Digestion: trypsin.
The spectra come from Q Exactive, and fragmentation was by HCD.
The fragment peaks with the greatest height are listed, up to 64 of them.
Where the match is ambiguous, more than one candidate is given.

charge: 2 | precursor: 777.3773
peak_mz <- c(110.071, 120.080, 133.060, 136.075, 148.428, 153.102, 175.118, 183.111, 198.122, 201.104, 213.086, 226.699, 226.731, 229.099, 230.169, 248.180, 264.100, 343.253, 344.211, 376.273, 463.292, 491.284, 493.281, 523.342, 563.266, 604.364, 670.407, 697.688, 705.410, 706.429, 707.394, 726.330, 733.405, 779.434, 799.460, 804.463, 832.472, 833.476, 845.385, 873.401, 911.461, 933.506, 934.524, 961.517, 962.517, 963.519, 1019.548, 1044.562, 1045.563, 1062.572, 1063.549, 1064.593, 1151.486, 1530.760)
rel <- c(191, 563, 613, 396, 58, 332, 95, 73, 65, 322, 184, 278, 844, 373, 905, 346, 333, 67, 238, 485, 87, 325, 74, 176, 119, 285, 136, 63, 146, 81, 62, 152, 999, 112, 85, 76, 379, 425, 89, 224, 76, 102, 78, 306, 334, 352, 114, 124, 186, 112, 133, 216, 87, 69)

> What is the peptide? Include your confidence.
(+229.16)-NFLEVETPMMN - almost certain

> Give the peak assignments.
120.080 [immonium F], 133.060 [y1+], 230.169 [cleaved tag], 264.100 [y2+], 344.211 [b1+], 491.284 [b2+], 604.364 [b3+], 705.410 [a4+], 733.405 [b4+], 832.472 [b5+], 961.517 [b6+], 962.517 [b6+ M+1], 963.519 [b6+ M+2]

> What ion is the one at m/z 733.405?
The annotation at m/z 733.405 is b4+, which stands for the first 4 residues (NFLE), charge 1+.

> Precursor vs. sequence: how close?
m/z calculated: 777.3807. Resulting error: -4.4 ppm.

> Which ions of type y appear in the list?
y1 and y2.